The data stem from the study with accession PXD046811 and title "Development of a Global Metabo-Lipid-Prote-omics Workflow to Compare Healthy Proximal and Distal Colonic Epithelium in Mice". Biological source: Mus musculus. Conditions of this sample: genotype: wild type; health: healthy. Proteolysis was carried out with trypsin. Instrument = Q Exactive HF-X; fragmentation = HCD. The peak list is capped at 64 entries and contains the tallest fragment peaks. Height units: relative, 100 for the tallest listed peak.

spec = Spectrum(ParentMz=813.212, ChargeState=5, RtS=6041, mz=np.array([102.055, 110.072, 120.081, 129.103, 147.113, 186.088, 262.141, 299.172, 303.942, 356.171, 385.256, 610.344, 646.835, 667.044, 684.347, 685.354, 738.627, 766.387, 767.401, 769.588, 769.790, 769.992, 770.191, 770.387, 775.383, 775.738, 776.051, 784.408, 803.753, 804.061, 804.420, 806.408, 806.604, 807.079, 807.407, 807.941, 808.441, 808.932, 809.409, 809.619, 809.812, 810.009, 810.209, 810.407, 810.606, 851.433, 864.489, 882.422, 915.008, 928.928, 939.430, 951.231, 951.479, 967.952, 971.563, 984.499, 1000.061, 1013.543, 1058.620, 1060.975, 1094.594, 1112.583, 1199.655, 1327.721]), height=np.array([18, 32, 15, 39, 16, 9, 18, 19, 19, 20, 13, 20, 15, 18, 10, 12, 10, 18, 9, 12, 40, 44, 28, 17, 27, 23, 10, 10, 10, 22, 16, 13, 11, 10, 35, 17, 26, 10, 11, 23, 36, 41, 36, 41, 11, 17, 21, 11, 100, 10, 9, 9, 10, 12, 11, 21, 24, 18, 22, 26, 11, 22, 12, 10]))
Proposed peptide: FAHTNIESLVKEYDDN[Deamidated]GEGITIFRPLHLANKFEDK (85%)
Molecular formula: C183H277N47O58
Theoretical neutral mass: 4061.0171 Da
Bond coverage: 16 of 34
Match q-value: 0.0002
Neutral mass: 4061.024 Da
Peak assignments:
102.055  imm E
110.072  imm H
120.081  imm F
129.103  y_1-H2O
147.113  y_1
262.141  y_2
299.172  int. LAN
356.171  b_3
610.344  y_15³⁺
667.044  y_17³⁺
684.347  b_6
685.354  b_12²⁺
767.401  y_20³⁺
769.588  y_33⁵⁺
769.790  y_33⁵⁺ 13C
769.992  y_33⁵⁺ 13C2
770.191  y_33⁵⁺ 13C3
807.941  y_13²⁺
808.441  y_13²⁺ 13C
809.619  prec-H2O⁵⁺
809.812  prec-NH3⁵⁺
810.009  prec-NH3⁵⁺ 13C
810.209  prec-NH3⁵⁺ 13C2
810.407  prec-NH3⁵⁺ 13C3
851.433  y_7
864.489  y_14²⁺
882.422  b_8-H2O
915.008  y_15²⁺
939.430  b_16²⁺
967.952  b_17²⁺
971.563  y_16²⁺
1000.061  y_17²⁺
1060.975  b_19²⁺
1112.583  b_10